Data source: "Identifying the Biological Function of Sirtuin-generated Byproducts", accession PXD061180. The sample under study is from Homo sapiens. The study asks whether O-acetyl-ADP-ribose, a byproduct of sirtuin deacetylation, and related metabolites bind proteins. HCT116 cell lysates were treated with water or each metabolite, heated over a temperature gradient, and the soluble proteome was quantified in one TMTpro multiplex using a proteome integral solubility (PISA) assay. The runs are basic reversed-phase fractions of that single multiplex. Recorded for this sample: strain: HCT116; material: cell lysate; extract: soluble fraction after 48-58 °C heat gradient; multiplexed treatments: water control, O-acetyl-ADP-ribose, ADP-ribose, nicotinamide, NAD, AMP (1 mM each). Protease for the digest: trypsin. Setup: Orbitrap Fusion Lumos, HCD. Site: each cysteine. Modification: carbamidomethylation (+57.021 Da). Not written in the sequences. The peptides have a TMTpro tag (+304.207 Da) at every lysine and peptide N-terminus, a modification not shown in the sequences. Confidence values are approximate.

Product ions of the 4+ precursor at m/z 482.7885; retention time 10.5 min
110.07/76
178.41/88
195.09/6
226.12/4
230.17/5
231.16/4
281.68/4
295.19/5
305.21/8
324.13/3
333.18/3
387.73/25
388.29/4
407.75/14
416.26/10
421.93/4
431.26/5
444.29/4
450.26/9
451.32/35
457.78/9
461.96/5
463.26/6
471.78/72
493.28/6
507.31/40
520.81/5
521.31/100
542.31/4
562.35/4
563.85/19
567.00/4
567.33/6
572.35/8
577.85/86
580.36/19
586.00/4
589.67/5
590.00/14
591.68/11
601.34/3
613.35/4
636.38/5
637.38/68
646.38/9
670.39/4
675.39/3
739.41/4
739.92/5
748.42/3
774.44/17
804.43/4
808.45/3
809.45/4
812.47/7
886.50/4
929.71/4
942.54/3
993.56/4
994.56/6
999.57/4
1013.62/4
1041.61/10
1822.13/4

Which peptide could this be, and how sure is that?
RQPQQVIHGEK
Match confidence: 0.99

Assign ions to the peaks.
110.07 → immonium H
195.09 → int HG
226.12 → int QP
231.16 → b1^2+
281.68 → y2-H2O^2+
295.19 → b2^2+
305.21 → whole tag
324.13 → int HGE
387.73 → y4^2+
407.75 → b4^2+
431.26 → b8^3+
450.26 → b9^3+
451.32 → y1
463.26 → b5-NH3^2+
471.78 → b5^2+
493.28 → b10^3+
521.31 → b6^2+
562.35 → y2-H2O
572.35 → b2-NH3
577.85 → b7^2+
580.36 → y2
613.35 → y8-NH3^2+
637.38 → y3
646.38 → b8^2+
670.39 → y9^2+
739.41 → b10^2+
739.92 → b10^2+ 13C
774.44 → y4
942.54 → b5
1013.62 → a6
1041.61 → b6

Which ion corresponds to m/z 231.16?
Peak at m/z 231.16, assigned b1^2+: the first residue (R), charge 2+.

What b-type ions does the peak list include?
b1, b2, b4, b5, b6, b7, b8, b9 and b10.

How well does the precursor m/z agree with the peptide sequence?
Taking 482.7885 as the calculated m/z, the error equals 0.0 ppm.